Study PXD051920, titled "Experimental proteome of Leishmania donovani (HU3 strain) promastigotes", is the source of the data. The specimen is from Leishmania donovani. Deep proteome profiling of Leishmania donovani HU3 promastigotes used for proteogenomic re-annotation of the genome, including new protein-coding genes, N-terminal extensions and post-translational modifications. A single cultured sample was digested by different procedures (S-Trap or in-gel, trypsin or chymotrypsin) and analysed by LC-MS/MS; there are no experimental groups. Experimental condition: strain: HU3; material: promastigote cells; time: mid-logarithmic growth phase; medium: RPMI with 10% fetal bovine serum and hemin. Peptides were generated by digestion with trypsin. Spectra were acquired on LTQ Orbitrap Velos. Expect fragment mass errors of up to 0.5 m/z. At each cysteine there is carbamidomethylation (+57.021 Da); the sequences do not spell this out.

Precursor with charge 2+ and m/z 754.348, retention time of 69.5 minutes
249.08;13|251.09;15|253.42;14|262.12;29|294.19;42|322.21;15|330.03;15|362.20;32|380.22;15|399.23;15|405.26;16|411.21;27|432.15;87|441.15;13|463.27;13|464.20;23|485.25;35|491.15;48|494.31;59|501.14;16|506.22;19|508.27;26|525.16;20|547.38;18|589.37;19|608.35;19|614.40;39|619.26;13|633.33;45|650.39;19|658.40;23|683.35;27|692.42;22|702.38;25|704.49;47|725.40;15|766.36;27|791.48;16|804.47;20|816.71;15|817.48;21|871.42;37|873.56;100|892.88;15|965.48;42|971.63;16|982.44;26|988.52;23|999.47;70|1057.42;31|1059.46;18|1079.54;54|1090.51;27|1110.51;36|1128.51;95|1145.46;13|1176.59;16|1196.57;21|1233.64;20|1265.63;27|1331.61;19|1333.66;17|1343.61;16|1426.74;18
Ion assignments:
ion	m/z
y2 +FR	322.21
y3 +Y	485.25
y4 +E	614.40
y6 +EQ	871.42
y7 +Q	999.47
y8 +E	1128.51
y9 +H	1265.63
y9++	633.33
b3 +ELH	380.22
b6 +EQE	766.36
b10	1333.66
y7-NH3	982.44
b3-H2O	362.20
b5-H2O	619.26
Plausible peptides:
* ELHEQEQEYFR [firm, 99%]
PTMs: none; Backbone bonds with an ion: 9 of 10; Protein match: T-complex protein 1 subunit epsilon (CGC20_33865, A0A3S7X5D6); Residues: 270-280